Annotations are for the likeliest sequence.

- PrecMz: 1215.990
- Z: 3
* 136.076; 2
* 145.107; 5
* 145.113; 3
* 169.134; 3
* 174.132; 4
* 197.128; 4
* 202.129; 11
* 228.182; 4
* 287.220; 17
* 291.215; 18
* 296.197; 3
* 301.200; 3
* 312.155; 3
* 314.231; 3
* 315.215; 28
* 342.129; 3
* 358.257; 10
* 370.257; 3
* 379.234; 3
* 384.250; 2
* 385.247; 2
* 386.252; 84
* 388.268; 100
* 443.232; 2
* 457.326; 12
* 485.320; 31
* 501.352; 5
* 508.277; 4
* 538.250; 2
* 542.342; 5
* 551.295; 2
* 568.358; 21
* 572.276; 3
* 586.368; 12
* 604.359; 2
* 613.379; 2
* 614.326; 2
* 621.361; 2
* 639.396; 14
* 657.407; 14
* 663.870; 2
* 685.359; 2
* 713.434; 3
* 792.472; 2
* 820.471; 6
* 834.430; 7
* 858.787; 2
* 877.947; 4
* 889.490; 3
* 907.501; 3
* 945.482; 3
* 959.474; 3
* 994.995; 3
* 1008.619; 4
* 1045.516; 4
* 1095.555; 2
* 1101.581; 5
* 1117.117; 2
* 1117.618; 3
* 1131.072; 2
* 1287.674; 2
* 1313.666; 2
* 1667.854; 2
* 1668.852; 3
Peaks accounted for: 136.076 immonium Y | 169.134 internal-PV-CO | 197.128 internal-PV | 202.129 b1 | 287.220 a2 | 291.215 y1 | 296.197 internal-PVV | 312.155 internal-DPV | 315.215 b2 | 342.129 internal-PED | 358.257 a3 | 370.257 y2-H2O | 385.247 internal-IAVT | 386.252 b3 | 388.268 y2 | 443.232 internal-PVVM[Oxidation] | 457.326 a4 | 485.320 b4 | 501.352 y3 | 538.250 internal-PEDPV | 568.358 b5-H2O | 572.276 internal-PVVM[Oxidation]E | 586.368 b5 | 604.359 internal-PYAK[iTRAQ4plex] | 614.326 internal-K[iTRAQ4plex]PED | 639.396 b6-H2O | 657.407 b6 | 685.359 internal-PVVM[Oxidation]EI | 713.434 y5-CH4SO | 792.472 a7 | 820.471 b7 | 889.490 b8-H2O | 907.501 b8 | 1008.619 y8-CH4SO | 1117.117 b19²⁺ | 1117.618 b19²⁺ 13C | 1287.674 b22²⁺
Best match: [iTRAQ4plex]-GIAVTAYSPLGSPDRPYAK[iTRAQ4plex]PEDPVVM[Oxidation]EIPK[iTRAQ4plex] - 99%
Mods: an iTRAQ 4-plex tag on the N-terminus, an iTRAQ 4-plex tag on K19, oxidation on M26 and an iTRAQ 4-plex tag on K30
Formula: C157[13C]9H265N38[15N]3O48S
Monoisotopic mass: 3644.9489 Da
Cleavages seen: 13 of 29
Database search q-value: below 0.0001

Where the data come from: Material from Mus musculus was analysed. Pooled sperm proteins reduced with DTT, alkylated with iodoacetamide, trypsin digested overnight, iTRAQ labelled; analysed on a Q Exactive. The peptides come from proteins digested with trypsin. Instrument | Q Exactive.